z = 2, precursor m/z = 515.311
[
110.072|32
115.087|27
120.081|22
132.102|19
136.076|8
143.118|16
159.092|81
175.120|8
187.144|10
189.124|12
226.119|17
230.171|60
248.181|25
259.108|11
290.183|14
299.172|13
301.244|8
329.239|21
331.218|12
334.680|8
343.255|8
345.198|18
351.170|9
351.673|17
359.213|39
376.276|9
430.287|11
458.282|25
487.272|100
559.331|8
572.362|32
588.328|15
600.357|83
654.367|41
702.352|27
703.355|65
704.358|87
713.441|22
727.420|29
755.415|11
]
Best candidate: [TMT6plex]-Q[Deamidated]QLLAAR - leaning, 80%; else [TMT6plex]-QQ[Deamidated]LLAAR - doubtful, 5%
The fragments leave the site open.
Neutral mass: 1028.607 Da
Fragment ions, taking the likeliest candidate: 175.120 y1, 230.171 whole tag, 331.218 a1, 359.213 b1, 487.272 b2, 572.362 a3, 600.357 b3, 713.441 b4

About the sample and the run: The sample was sourced from Mus musculus. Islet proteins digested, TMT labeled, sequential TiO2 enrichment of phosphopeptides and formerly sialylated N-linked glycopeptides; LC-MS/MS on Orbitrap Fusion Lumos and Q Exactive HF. Experimental condition: strain: C57BL/6J; material: pancreatic islets.